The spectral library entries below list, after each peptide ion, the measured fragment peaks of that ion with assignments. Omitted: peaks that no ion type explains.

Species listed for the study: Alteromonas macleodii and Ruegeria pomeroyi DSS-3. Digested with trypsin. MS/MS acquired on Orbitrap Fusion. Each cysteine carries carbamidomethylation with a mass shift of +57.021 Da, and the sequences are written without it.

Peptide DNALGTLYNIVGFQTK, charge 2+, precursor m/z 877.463
1453.800 ... 7 [y13]
1340.722 ... 30 [y12]
1323.712 ... 7 [y12-NH3]
1322.706 ... 6 [y12-H2O]
1283.682 ... 7 [y11]
1182.656 ... 11 [y10]
1069.566 ... 30 [y9]
906.506 ... 19 [y8]
792.457 ... 7 [y7]
679.377 ... 29 [y6]
668.329 ... 3 [b7-NH3]
667.340 ... 3 [b7-H2O]
580.308 ... 50 [y5]
555.248 ... 6 [b6-NH3]
554.257 ... 7 [b6-H2O]
523.288 ... 10 [y4]
414.197 ... 6 [b4]
391.197 ... 7 [LYN internal]
376.217 ... 8 [y3]
359.191 ... 9 [y3-NH3]
358.208 ... 9 [y3-H2O]
301.114 ... 88 [b3]
283.103 ... 6 [b3-H2O]
278.113 ... 2 [YN internal]
273.119 ... 8 [a3]
272.161 ... 2 [LGT internal]
254.149 ... 8 [LGT-H2O internal]
248.160 ... 11 [y2]
230.077 ... 100 [b2]
213.050 ... 6 [b2-NH3]
212.066 ... 7 [b2-H2O]
202.082 ... 7 [a2]
186.087 ... 3 [NA internal]
185.128 ... 6 [AL internal]
157.133 ... 6 [AL-CO internal]
Reliability: 99%

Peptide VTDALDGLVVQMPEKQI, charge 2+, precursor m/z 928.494
1469.799 ... 12 [y13]
1356.718 ... 34 [y12]
1339.697 ... 7 [b13]
1241.690 ... 25 [y11]
1071.585 ... 27 [y9]
972.517 ... 31 [y8]
884.470 ... 12 [b9]
873.450 ... 10 [y7]
856.428 ... 17 [y7-NH3]
855.439 ... 8 [y7-H2O]
785.402 ... 23 [b8]
767.391 ... 10 [b8-H2O]
757.406 ... 7 [a8]
745.390 ... 35 [y6]
672.318 ... 13 [b7]
654.305 ... 7 [b7-H2O]
614.354 ... 100 [y5]
597.322 ... 6 [y5-NH3]
500.272 ... 10 [b5]
486.240 ... 17 [MPEK internal]
483.256 ... 35 [PEKQ internal]
472.278 ... 9 [a5]
415.180 ... 7 [DALD internal]
401.203 ... 18 [TDAL internal]
388.255 ... 29 [y3]
387.187 ... 34 [b4]
385.208 ... 13 [DGLV internal]
359.193 ... 12 [a4]
358.142 ... 6 [MPE internal]
355.197 ... 64 [PEK internal]
327.202 ... 8 [VVQ internal]
316.150 ... 39 [b3]
300.155 ... 12 [DAL internal]
298.139 ... 24 [b3-H2O]
288.118 ... 35 [TDA internal]
286.139 ... 16 [LDG internal]
270.180 ... 7 [GLV internal]
260.160 ... 10 [y2]
243.133 ... 11 [y2-NH3]
242.149 ... 17 [y2-H2O]
228.133 ... 6 [VQ internal]
227.102 ... 23 [PE internal]
217.081 ... 11 [TD internal]
201.123 ... 17 [b2]
187.071 ... 8 [DA internal]
183.113 ... 9 [b2-H2O]
173.128 ... 13 [a2]
Reliability: 99%

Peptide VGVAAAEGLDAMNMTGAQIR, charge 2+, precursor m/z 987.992
1648.780 ... 26 [y16]
1577.744 ... 60 [y15]
1506.695 ... 54 [y14]
1377.660 ... 100 [y13]
1207.550 ... 70 [y11]
1092.526 ... 57 [y10]
1021.490 ... 37 [y9]
890.446 ... 38 [y8]
776.401 ... 16 [y7]
645.360 ... 27 [y6]
544.318 ... 36 [y5]
398.240 ... 18 [b5]
370.245 ... 16 [a5]
370.206 ... 35 [GAQI internal]
327.202 ... 19 [b4]
299.171 ... 61 [GVAA internal]
256.165 ... 31 [b3]
228.135 ... 37 [GVA internal]
175.119 ... 48 [y1]
157.097 ... 16 [b2]
Reliability: 99%

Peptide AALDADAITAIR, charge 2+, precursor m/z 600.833
1058.582 ... 21 [y10]
945.499 ... 100 [y9]
927.486 ... 5 [y9-H2O]
830.472 ... 70 [y8]
759.435 ... 60 [y7]
644.408 ... 65 [y6]
573.372 ... 32 [y5]
460.288 ... 39 [y4]
443.264 ... 5 [y4-NH3]
415.182 ... 7 [LDAD internal]
373.135 ... 9 [DADA internal]
371.192 ... 15 [b4]
359.240 ... 13 [y3]
342.213 ... 4 [y3-NH3]
302.098 ... 8 [DAD internal]
300.155 ... 21 [ALD internal]
288.203 ... 18 [y2]
271.176 ... 9 [y2-NH3]
258.108 ... 17 [ADA internal]
256.165 ... 12 [b3]
229.118 ... 28 [LD internal]
215.139 ... 5 [IT internal]
201.123 ... 17 [LD-CO internal]
187.071 ... 11 [DA internal]
185.128 ... 11 [AL internal]
175.119 ... 39 [y1]
173.092 ... 4 [TA internal]
159.077 ... 8 [DA-CO internal]
158.092 ... 6 [y1-NH3]
157.133 ... 14 [AL-CO internal]
Reliability: 99%

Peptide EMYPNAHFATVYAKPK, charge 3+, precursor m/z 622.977
1161.632 ... 9 [y10]
1024.579 ... 21 [y9]
877.521 ... 15 [y8]
806.476 ... 11 [y7]
804.425 ... 12 [y14^2+ M+1]
803.919 ... 11 [y14^2+]
722.391 ... 51 [y13^2+]
705.425 ... 8 [y6]
638.304 ... 12 [PNAHFA internal]
606.360 ... 30 [y5]
581.323 ... 10 [y10^2+]
567.264 ... 13 [PNAHF internal]
443.298 ... 14 [y4]
420.199 ... 19 [PNAH internal]
372.260 ... 12 [y3]
363.202 ... 8 [YAK internal]
283.139 ... 17 [PNA internal]
261.090 ... 27 [b2]
244.165 ... 100 [y2]
243.079 ... 9 [b2-H2O]
233.095 ... 49 [a2]
226.155 ... 27 [y2-H2O]
Reliability: 99%